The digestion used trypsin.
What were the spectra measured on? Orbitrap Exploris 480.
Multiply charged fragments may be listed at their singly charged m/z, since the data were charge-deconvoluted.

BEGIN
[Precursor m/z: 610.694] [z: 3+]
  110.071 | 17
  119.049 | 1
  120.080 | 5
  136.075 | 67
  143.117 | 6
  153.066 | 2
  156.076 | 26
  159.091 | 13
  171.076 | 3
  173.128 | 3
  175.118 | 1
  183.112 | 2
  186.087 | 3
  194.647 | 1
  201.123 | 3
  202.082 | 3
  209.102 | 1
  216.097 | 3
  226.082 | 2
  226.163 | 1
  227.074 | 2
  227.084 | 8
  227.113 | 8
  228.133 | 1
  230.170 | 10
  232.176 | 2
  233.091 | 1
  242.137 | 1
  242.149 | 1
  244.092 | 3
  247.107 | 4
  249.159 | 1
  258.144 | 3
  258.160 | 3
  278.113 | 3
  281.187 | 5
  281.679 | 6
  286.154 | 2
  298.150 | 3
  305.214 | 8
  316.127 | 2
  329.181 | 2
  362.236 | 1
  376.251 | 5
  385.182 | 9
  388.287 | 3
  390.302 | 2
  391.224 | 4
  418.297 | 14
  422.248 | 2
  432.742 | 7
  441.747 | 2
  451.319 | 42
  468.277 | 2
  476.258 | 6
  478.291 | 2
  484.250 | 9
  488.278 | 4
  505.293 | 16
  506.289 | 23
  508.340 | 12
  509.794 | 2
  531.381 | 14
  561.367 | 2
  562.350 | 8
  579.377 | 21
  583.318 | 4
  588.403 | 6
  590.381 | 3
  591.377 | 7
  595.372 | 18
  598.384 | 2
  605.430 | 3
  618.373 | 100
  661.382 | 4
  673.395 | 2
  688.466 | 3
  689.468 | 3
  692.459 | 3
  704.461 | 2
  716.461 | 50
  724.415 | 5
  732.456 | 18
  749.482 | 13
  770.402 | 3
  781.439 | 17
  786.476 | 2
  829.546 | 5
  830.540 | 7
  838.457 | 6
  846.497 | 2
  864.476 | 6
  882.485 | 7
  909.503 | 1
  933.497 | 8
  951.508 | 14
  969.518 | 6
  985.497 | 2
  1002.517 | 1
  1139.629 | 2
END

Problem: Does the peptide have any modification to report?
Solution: Yes; a TMTpro tag on the N-terminus and a TMTpro tag on K11.

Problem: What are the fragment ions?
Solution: 451.32 = y1 +K[+304.2071], 226.16 = y1^2+, 508.34 = y2 +G, 595.37 = y3 +S, 724.42 = y4 +E, 838.46 = y5 +N, 418.30 = b1 +[+304.2071]-L, 531.38 = b2 +L, 588.40 = b3 +G, 716.46 = b4 +Q, 829.55 = b5 +I, 390.30 = a1, 688.47 = a4, 136.08 = Imm-Y, 305.21 = intact tag

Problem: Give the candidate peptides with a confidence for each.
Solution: [+304.2071]-LLGQIYNESGK[+304.2071] - 0.99